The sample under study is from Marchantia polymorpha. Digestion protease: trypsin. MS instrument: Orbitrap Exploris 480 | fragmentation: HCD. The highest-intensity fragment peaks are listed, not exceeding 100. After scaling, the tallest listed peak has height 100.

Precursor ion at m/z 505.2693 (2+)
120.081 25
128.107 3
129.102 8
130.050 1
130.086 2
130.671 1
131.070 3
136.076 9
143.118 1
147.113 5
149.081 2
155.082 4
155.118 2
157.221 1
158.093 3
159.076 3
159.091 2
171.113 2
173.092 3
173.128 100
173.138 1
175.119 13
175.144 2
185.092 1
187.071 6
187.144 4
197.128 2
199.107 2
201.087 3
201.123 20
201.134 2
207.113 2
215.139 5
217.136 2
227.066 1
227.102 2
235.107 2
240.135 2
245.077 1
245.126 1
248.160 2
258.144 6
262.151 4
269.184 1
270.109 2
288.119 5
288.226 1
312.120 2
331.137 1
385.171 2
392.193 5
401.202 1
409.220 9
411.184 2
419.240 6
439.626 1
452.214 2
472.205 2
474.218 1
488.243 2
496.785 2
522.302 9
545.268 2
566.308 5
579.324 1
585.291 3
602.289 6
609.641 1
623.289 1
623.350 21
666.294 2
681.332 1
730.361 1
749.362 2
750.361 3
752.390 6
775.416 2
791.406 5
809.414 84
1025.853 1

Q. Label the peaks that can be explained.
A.
175.119	y1
262.151	y2
409.220	y3
522.302	y4
623.350	y5
752.390	y6
809.414	y7
201.123	b2
258.144	b3
158.093	y1-NH3
245.126	y2-NH3
392.193	y3-NH3
791.406	y7-H2O
240.135	b3-H2O
173.128	a2
143.118	int LG-CO
159.076	int GE-CO
171.113	int LG
187.071	int GE
187.144	int TI-CO
197.128	int TI-H2O
207.113	int FS-CO
215.139	int TI
235.107	int FS
270.109	int GET-H2O
288.119	int GET
401.202	int LGET
120.081	immonium F

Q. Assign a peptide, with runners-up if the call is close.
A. SLGETIFSR
Confidence in the match: 99%

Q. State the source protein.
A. ABC transporter domain-containing protein (AXG93_2121s1060, A0A176WCN8), residues 25 to 33.

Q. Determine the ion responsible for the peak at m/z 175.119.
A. m/z 175.119 is y1: the last residue (R), charge 1+.

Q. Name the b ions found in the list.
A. b2 and b3.